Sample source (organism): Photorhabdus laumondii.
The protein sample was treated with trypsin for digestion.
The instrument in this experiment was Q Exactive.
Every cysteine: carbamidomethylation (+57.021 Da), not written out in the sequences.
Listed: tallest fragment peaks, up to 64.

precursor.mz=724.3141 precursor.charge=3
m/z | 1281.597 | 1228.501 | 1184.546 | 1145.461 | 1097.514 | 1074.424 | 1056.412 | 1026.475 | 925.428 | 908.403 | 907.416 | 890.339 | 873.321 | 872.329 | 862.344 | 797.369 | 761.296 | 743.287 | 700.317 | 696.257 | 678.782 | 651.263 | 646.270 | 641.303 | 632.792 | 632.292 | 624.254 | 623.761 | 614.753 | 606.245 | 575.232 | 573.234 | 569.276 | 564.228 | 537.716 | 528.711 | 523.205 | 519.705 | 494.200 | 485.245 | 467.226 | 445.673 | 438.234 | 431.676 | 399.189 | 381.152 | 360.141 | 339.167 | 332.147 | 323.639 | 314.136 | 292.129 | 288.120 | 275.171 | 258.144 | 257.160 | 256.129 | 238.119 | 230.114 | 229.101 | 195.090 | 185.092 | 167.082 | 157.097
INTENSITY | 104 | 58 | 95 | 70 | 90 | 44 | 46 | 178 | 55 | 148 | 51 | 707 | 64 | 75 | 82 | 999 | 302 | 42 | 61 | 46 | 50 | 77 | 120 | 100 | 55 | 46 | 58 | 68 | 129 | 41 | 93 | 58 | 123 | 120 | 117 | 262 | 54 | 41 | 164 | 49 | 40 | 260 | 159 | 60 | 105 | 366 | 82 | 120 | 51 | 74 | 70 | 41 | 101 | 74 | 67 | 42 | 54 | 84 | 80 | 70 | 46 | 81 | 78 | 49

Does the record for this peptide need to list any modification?
No, none to report.

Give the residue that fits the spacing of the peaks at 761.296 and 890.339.
A residue mass of 129.043, that of glutamate (E), matches the observed gap of 129.043.

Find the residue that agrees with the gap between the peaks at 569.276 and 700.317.
The match is methionine (M): gap 131.041, residue mass 131.040.

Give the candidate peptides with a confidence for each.
HGHNEADEPSATQPMMYQK
Match probability: 99%
Runners-up: none found

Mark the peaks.
275.171 -> y2; 438.234 -> y3; 569.276 -> y4; 700.317 -> y5; 797.369 -> y6; 399.189 -> y6^2+; 925.428 -> y7; 1026.475 -> y8; 1097.514 -> y9; 1184.546 -> y10; 1281.597 -> y11; 641.303 -> y11^2+; 195.090 -> b2; 332.147 -> b3; 575.232 -> b5; 288.120 -> b5^2+; 646.270 -> b6; 323.639 -> b6^2+; 761.296 -> b7; 381.152 -> b7^2+; 890.339 -> b8; 445.673 -> b8^2+; 494.200 -> b9^2+; 1074.424 -> b10; 537.716 -> b10^2+; 1145.461 -> b11; 573.234 -> b11^2+; 623.761 -> b12^2+; 257.160 -> y2-18; 258.144 -> y2-17; 908.403 -> y7-17; 632.292 -> y11-18^2+; 632.792 -> y11-17^2+; 314.136 -> b3-18; 743.287 -> b7-18; 872.329 -> b8-18; 1056.412 -> b10-18; 528.711 -> b10-18^2+; 564.228 -> b11-18^2+; 1228.501 -> b12-18; 614.753 -> b12-18^2+; 678.782 -> b13-18^2+; 862.344 -> a8; 157.097 -> int(PS-28); 167.082 -> int(PS-18); 185.092 -> int(PS); 229.101 -> int(PM); 230.114 -> int(TQ); 238.119 -> int(PSA-18); 256.129 -> int(PSA); 292.129 -> int(YQ); 360.141 -> int(PMM); 523.205 -> int(PMMY); 651.263 -> int(PMMYQ); 624.254 -> b12^2+ isotope; 873.321 -> b8-18 isotope

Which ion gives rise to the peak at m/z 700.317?
m/z 700.317 is assigned as y5, that is, the last 5 residues (MMYQK), charge 1+.

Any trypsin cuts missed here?
It has none.

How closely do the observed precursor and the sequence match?
Taking 724.3142 as the calculated m/z, the error equals -0.1 ppm.